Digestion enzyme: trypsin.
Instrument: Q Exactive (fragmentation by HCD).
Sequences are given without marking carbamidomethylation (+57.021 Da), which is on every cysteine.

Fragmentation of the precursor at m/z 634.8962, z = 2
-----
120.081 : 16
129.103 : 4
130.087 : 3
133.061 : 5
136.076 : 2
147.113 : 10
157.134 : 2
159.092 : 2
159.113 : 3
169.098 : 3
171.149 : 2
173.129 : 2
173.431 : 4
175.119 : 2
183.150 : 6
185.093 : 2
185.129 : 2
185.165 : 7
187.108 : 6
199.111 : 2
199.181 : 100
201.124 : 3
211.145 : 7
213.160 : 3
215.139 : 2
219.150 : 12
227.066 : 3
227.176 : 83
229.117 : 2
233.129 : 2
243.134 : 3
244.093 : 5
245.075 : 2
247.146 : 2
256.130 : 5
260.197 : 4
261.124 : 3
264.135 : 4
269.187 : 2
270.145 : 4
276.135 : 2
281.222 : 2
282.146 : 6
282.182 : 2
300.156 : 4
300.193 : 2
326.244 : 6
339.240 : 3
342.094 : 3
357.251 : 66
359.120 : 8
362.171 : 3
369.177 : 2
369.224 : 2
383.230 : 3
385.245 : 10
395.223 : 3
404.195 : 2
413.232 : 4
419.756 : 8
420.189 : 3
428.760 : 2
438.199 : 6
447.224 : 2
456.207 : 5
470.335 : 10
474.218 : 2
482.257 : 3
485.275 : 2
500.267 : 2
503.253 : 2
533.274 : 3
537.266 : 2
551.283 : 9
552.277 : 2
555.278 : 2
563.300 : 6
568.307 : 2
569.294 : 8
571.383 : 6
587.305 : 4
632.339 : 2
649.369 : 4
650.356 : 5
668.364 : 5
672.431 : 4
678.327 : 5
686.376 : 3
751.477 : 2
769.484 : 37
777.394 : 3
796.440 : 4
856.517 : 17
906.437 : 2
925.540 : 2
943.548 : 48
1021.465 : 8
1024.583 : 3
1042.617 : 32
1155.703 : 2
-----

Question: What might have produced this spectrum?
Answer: LLVSSPTTLPLK (confidence 99%)

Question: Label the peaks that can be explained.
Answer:
147.113 y1
260.197 y2
357.251 y3
470.335 y4
571.383 y5
672.431 y6
769.484 y7
385.245 y7++
856.517 y8
428.760 y8++
943.548 y9
1042.617 y10
1155.703 y11
227.176 b2
326.244 b3
129.103 y1-H2O
130.087 y1-NH3
339.240 y3-H2O
751.477 y7-H2O
419.756 y8-H2O++
925.540 y9-H2O
199.181 a2
159.113 internal-VS-CO
169.098 internal-VS-H2O
183.150 internal-LP-CO
185.093 internal-SP
185.165 internal-LV-CO
187.108 internal-VS
211.145 internal-LP
213.160 internal-LV
215.139 internal-TL
282.146 internal-PTT-H2O
282.182 internal-LVS-H2O
300.156 internal-PTT
300.193 internal-LVS

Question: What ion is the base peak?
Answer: m/z 199.181, ion a2, the first 2 residues (LL), charge 1+, minus CO.

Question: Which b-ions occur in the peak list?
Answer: b2 and b3.

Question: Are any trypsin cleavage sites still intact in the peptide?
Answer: There are none.